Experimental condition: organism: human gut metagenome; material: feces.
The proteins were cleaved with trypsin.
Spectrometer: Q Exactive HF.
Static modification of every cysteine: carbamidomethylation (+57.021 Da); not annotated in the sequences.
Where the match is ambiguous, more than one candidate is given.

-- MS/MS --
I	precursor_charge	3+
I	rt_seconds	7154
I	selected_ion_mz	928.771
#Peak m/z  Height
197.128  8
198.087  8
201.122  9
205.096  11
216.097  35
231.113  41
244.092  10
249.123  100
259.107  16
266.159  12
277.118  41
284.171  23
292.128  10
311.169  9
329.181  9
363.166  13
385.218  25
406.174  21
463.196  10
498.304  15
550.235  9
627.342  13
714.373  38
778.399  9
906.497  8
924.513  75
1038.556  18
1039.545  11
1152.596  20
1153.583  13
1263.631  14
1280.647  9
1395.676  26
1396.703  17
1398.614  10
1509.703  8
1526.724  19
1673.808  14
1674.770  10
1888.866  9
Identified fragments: y2 +HK 284.171, y3 +T 385.218, y4 +I 498.304, y5 +E 627.342, y6 +S 714.373, y8 +PL 924.513, y9 +N 1038.556, y10 +N 1152.596, y11 +Q 1280.647, y12 +D 1395.676, y13 +M 1526.724, y14 +F 1673.808, y16 +SQ 1888.866, b2 +EF 277.118, y2-H2O 266.159, y8-H2O 906.497, y11-NH3 1263.631, y13-NH3 1509.703, b2-H2O 259.107, b3-H2O 406.174, b4-H2O 463.196, b5-H2O 550.235, a2 249.123, int. SQ-H2O 198.087, int. LS 201.122, int. FG 205.096, int. SQ 216.097, int. DQ 244.092, int. FGS 292.128, int. SQL-H2O 311.169, int. SQL 329.181, int. SQF 363.166
ID: EFFGSSQLSQFMDQNNPLSEITHK (firm)
Mods: none
Elemental formula: C122H182N32O41S
Calculated monoisotopic mass: 2783.2861 Da
Backbone bonds with an ion: 14 of 23
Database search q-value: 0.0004
Neutral mass: 2783.291 Da
Residues the ladder does not order: E1-F2, F3-L8, S9-Q10, P17-L18, H23-K24